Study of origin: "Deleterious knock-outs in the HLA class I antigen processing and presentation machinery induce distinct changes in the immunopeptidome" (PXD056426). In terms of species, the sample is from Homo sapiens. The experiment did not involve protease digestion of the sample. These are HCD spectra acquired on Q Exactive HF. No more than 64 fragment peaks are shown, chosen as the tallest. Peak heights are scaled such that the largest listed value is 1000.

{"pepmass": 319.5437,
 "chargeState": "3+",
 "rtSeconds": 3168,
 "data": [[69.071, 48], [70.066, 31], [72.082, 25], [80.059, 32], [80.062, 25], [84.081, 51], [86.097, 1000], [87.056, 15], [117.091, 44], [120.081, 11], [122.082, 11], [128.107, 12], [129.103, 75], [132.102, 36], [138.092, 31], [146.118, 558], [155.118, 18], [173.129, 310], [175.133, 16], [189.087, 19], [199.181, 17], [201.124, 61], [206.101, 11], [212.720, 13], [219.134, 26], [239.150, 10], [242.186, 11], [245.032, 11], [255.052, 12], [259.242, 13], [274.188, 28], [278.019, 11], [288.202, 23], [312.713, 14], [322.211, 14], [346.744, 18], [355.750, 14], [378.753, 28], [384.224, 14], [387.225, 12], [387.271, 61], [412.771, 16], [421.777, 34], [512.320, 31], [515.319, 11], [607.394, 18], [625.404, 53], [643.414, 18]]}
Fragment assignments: 132.102 (y1+), 219.134 (y2+), 387.225 (y4+), 515.319 (y5+), 643.414 (y6+), 322.211 (y6++), 378.753 (y7++), 201.124 (b2+), 625.404 (y6-H2O+), 173.129 (a2+), 242.186 (internal-LK), 384.224 (internal-KPAS), 70.066 (imm P), 84.081 (imm K-NH3), 86.097 (imm L/I)
Leading candidate: SLLKKPASI, probability 0.99
Chemical formula: C44H81N11O12
Cleavages seen: 6 of 8
Residues the ladder does not order: S1-L2, P6-A7